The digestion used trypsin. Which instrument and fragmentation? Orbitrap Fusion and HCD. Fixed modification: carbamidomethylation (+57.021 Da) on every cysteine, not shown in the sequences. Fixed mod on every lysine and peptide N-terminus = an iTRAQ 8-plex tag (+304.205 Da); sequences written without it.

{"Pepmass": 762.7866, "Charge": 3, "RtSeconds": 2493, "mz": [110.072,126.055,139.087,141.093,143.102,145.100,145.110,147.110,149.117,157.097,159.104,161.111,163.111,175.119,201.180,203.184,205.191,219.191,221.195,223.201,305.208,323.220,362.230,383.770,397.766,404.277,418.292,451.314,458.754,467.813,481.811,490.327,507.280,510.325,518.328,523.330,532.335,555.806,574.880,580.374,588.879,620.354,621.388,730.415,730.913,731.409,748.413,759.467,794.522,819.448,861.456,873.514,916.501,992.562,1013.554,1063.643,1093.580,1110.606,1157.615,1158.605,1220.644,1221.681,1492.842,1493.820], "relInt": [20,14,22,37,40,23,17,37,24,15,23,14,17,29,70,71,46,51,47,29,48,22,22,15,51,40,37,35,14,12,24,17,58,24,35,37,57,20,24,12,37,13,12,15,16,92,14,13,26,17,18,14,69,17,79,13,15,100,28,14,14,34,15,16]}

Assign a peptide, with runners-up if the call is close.
GKPATLPPPAQVQAFR - 99%

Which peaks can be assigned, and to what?
y1	175.12
y5	620.35
y6	748.41
y7	819.45
y8	916.50
y8++	458.75
y9	1013.55
y9++	507.28
y10	1110.61
y10++	555.81
y14	1492.84
b1	362.23
b2	794.52
b2++	397.77
b4++	481.81
b5++	532.34
b6++	588.88
y10-NH3	1093.58
b5-H2O++	523.33
b6-NH3++	580.37